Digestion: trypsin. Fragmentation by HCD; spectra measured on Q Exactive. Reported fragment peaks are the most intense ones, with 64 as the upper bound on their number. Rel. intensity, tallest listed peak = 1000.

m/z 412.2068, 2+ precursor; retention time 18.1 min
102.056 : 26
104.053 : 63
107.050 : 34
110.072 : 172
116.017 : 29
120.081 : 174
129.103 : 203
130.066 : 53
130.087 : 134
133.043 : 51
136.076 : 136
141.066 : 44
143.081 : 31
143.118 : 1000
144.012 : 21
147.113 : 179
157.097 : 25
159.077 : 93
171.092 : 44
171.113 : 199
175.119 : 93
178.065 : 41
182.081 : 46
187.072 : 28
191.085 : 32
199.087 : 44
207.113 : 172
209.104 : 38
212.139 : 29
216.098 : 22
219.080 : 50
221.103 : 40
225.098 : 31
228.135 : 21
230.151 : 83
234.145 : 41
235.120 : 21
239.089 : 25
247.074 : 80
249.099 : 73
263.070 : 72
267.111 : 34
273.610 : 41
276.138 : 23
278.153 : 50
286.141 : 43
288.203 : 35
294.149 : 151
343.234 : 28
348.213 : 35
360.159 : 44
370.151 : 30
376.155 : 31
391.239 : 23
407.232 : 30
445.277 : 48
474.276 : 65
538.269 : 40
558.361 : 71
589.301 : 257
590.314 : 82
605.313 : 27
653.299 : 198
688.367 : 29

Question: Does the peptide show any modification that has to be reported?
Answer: Yes, it is modified: oxidation on M6.

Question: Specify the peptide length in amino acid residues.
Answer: 7 residues in total.

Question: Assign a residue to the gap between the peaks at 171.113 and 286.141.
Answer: The gap amounts to 115.028; the matching residue is aspartate (D) at residue mass 115.027.

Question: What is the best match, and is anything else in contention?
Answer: AVDMIM(ox)K [probable, 85%]; alternatively AVDM(ox)IMK [unlikely, 10%]

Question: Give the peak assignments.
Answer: 147.113 = y(1) +K, 294.149 = y(2) +M(ox), 407.232 = y(3) +I, 538.269 = y(4) +M, 653.299 = y(5) +D, 171.113 = b(2) +AV, 286.141 = b(3) +D, 129.103 = y(1)-H2O, 130.087 = y(1)-NH3, 230.151 = y(2)-CH4SO, 276.138 = y(2)-H2O, 343.234 = y(3)-CH4SO, 474.276 = y(4)-CH4SO, 589.301 = y(5)-CH4SO, 688.367 = y(6)-CH4SO, 143.118 = a(2), 360.159 = internal DMI, 104.053 = immonium M